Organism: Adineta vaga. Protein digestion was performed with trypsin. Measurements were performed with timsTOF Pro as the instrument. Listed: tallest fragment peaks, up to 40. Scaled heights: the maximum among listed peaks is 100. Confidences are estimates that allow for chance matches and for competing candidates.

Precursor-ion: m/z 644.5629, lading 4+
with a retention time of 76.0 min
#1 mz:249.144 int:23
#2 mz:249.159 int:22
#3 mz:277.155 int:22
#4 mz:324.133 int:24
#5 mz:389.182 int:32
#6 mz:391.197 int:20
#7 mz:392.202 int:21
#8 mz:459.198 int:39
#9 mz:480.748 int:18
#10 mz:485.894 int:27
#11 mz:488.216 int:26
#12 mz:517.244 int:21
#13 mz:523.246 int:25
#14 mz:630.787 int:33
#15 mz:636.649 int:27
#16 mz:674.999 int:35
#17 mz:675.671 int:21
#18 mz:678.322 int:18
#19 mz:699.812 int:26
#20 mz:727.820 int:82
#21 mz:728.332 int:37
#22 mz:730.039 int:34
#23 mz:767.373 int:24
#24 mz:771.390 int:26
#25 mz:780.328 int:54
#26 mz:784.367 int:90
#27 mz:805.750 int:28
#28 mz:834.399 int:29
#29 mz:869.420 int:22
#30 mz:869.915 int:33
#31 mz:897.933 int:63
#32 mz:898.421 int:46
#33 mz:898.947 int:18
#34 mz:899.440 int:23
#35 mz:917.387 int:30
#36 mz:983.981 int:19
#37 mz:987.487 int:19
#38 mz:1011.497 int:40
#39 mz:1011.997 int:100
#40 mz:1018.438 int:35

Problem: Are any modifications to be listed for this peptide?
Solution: No, nothing to report.

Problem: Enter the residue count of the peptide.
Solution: Peptide length = 24 residues.

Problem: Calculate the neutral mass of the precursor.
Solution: The neutral mass is 2574.222 Da, from (m/z − 1.00728) × 4.

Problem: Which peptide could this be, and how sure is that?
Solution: YLNYGGIGAVIGHEITHGFDDNGR
Probability correct: 99%
Alternatives: none close

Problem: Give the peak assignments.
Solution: {"249.159": "a2", "277.155": "b2", "324.133": "int. GHE", "391.197": "b3", "459.198": "y8^2+", "523.246": "y14^3+", "630.787": "y11^2+", "636.649": "y18^3+", "727.820": "y13^2+", "780.328": "y7", "784.367": "y14^2+", "869.420": "y16^2+", "869.915": "y16^2+ isotope", "897.933": "y17^2+", "917.387": "y8", "1011.497": "y20^2+", "1018.438": "y9"}